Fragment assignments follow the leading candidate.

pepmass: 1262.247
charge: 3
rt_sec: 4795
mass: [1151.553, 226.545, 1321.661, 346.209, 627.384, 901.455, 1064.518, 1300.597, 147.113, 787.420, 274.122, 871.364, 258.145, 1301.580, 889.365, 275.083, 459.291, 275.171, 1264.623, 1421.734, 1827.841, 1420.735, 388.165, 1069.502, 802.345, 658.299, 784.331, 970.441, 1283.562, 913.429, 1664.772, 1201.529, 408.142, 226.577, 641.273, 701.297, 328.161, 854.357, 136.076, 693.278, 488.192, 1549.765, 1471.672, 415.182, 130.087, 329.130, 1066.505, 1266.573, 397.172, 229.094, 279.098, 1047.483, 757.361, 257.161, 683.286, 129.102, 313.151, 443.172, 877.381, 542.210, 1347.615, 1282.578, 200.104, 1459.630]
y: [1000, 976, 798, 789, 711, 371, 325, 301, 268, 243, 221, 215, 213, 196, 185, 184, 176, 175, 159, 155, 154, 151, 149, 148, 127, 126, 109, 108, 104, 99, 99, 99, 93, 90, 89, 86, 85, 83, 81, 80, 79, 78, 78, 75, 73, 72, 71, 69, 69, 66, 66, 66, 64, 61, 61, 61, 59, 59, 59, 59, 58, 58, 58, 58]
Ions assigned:
mz,ion
147.113,y1
275.171,y2
346.209,y3
459.291,y4
627.384,y6
787.420,y7
901.455,y8
1064.518,y9
1151.553,y10
1264.623,y11
1321.661,y12
1420.735,y13
1549.765,y14
1664.772,y15
1827.841,y16
274.122,b2
388.165,b3
701.297,b6
802.345,b7
889.365,b8
1201.529,b11
1300.597,b12
129.102,y1-H2O
130.087,y1-NH3
257.161,y2-H2O
258.145,y2-NH3
1047.483,y9-NH3
1069.502,y19-NH3(2+)
683.286,b6-H2O
784.331,b7-H2O
871.364,b8-H2O
1282.578,b12-H2O
1283.562,b12-NH3
200.104,internal-AQ
229.094,internal-NN
275.083,internal-C[Carbamidomethyl]N
279.098,internal-YD
313.151,internal-PTN
328.161,internal-NNV
329.130,internal-C[Carbamidomethyl]PA
408.142,internal-YDE
415.182,internal-PSET
443.172,internal-NC[Carbamidomethyl]PA
488.192,internal-C[Carbamidomethyl]NNV
136.076,immonium Y
1421.734,y13 13C
Sequence: LC[Carbamidomethyl]NPSETSPTNVGLC[Carbamidomethyl]NNVYDEVGISYNC[Carbamidomethyl]PAIAQK
Certainty: 99%
Molecular formula: C159H250N44O57S3; Monoisotopic mass: 3783.7179 Da; Share of listed intensity explained: 79%; Cleavages seen: 22 of 33; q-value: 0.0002; Observed mass: 3783.719 Da; Order not fixed by the main ion series: L1-C2, P4-E6, P9-N11, G13-V18, P29-A30

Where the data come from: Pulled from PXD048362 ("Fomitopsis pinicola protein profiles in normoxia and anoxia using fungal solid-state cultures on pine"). organism=Fomitopsis pinicola. Proteins were subjected to digestion with trypsin. Which instrument? Orbitrap Exploris 480.